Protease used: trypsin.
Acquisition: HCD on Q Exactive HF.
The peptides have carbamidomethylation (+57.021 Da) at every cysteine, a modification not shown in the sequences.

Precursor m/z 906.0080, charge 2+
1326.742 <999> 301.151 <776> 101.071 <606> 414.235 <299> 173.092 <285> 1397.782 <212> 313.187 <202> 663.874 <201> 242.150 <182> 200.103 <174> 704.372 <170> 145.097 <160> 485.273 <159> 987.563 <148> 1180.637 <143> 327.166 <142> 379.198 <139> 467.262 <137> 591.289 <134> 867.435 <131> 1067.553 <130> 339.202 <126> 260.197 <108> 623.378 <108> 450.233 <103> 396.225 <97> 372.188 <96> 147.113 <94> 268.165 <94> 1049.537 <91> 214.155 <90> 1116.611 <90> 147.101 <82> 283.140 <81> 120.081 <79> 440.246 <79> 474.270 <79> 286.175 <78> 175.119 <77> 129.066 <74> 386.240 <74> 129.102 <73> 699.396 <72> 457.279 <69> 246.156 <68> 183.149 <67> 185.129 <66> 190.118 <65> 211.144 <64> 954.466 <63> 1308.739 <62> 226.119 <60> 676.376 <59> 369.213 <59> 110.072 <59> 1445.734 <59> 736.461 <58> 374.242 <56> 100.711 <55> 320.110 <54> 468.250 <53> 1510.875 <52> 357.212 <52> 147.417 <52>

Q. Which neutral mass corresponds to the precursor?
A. 1810.001 Da, from (m/z − 1.00728) × 2.

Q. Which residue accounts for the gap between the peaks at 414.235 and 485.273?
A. The observed gap, 71.038, agrees with the residue mass of alanine (A), 71.037.

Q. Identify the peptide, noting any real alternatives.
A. TAQLAPLEGGHIYSILK - near certain

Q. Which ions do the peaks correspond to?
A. immonium Q 101.071, immonium H 110.072, y1-H2O 129.102, a2 145.097, y1 147.113, b2 173.092, internal PL-CO 183.149, internal LA 185.129, internal AQ 200.103, internal PL 211.144, internal QL-CO 214.155, internal QL 242.150, y2 260.197, b3-H2O 283.140, b3 301.151, internal AQL 313.187, a4 386.240, b4-H2O 396.225, b4 414.235, a5 457.279, b5-H2O 467.262, b5-NH3 468.250, b5 485.273, internal PLEGGH 591.289, y5 623.378, y12^2+ 663.874, y13^2+ 699.396, y6 736.461, y9 987.563, y10 1116.611, y12-H2O 1308.739, y12 1326.742, y13 1397.782, y14 1510.875

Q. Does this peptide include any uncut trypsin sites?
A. Count: 0.

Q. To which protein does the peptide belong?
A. Dynein regulatory complex protein 9 (DRC9, A8HQ54), residues 22 to 38 (shared; other genes: 1).

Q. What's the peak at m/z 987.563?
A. The peak at m/z 987.563 is the ion y9, which here means the last 9 residues (GGHIYSILK), charge 1+.